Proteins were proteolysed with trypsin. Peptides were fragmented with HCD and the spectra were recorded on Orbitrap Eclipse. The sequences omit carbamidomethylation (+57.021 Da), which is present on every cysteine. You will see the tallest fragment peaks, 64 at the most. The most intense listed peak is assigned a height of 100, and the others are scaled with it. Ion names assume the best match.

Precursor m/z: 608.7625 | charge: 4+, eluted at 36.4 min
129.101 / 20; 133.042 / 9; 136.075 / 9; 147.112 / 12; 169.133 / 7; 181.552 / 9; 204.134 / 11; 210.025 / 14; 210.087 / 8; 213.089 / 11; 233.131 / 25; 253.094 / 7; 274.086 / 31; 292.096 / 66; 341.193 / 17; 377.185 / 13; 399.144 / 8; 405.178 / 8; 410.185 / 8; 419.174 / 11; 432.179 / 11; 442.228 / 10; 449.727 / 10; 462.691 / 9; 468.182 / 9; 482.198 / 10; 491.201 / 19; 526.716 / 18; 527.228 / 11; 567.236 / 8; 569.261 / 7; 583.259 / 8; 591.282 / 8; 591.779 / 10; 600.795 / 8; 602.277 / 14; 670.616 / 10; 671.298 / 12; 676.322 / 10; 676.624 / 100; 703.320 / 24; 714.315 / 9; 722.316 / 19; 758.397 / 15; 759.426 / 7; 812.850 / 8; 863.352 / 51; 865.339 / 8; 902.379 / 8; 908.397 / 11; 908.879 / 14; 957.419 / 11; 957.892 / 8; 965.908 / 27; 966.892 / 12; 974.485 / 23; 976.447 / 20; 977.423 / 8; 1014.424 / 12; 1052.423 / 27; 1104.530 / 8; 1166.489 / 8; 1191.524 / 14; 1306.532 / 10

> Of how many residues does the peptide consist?
A total of 23 residues.

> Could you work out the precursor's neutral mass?
By the relation M = (m/z − 1.00728) × 4, M is 2431.021 Da.

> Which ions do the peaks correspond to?
147.112 y1 +K, 204.134 y2 +G, 341.193 y3 +H, 602.277 y5 +CT, 703.320 y6 +T, 863.352 y7 +C, 432.179 y7^2, 976.447 y8 +I, 1191.524 y11 +SGA, 1306.532 y12 +D, 722.316 y13^2 +H, 908.397 y17^2, 965.908 y18^2 +N(+0.98), 1014.424 y19^2 +P, 676.624 y19^3, 714.315 y20^3 +I, 292.096 b3 +GSM(+15.99), 405.178 b4 +I, 129.101 y1-H2O, 274.086 b3-H2O, 377.185 a4, 213.089 PN(+0.98) internal, 253.094 HD internal, 399.144 CTH internal, 133.042 imm C(cam)

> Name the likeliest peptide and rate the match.
1) GSM(+15.99)IPN(+0.98)GESVHDSGAICTCTHGK (fairly high, 85%)
2) none of these (very low, 15%)

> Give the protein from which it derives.
Mucin-5AC (MUC5AC, P98088), residues 767 to 789.

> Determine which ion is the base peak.
m/z 676.624, ion y19^3, the last 19 residues (PNGESVHDSGAICTCTHGK), charge 3+.